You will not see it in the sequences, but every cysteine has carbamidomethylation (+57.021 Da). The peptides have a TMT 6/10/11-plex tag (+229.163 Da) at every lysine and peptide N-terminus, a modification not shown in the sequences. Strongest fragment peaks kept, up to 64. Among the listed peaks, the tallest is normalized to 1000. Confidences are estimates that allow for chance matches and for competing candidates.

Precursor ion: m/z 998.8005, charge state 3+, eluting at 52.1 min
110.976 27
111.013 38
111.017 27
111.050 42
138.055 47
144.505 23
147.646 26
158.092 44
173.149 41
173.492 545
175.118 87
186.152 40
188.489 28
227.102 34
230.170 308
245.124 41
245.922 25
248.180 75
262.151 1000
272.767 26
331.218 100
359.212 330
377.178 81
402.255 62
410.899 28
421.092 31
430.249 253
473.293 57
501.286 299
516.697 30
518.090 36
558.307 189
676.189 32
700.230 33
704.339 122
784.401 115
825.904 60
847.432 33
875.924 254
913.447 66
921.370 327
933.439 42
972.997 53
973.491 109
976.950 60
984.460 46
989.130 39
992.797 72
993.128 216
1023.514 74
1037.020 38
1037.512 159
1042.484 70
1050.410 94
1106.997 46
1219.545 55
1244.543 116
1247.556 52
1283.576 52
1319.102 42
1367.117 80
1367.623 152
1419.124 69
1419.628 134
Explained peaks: y1 +R (175.118), y2 +S (262.151), y3 +D (377.178), y8 (921.370), y9 +E (1050.410), y10++ +K (704.339), y13++ +TLE (875.924), y14++ +D (933.439), y15++ +S (976.950), y20++ (1247.556), b1 +E (359.212), b2 +A (430.249), b3 +A (501.286), b4 +G (558.307), b6 +PE (784.401), b7 +E (913.447), b8 +E (1042.484), b10 +SD (1244.543), b14++ (972.997), b15++ +E (1037.512), b21++ (1367.117), y1-NH3 (158.092), y2-NH3 (245.124), a1 (331.218), a2 (402.255), a3 (473.293), precursor-H2O+++ (992.797), precursor-NH3+++ (993.128), int(PE) (227.102), whole tag (230.170), b14++ iso1 (973.491), b21++ iso1 (1367.623)
Top candidate: EAAGPEEESDTLEKEPCASEDSR (prob. 99%)
Calculated monoisotopic mass: 2993.3813 Da
Error: -0.6 ppm
Explained intensity: 73%
Measured neutral mass: 2993.380 Da

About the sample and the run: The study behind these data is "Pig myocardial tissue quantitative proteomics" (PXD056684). The origin of the sample is Sus scrofa domesticus. The sample: strain: Large White; material: myocardial tissue. Proteins were cut into peptides with trypsin. Peptides were fragmented with HCD and the spectra were recorded on Orbitrap Fusion.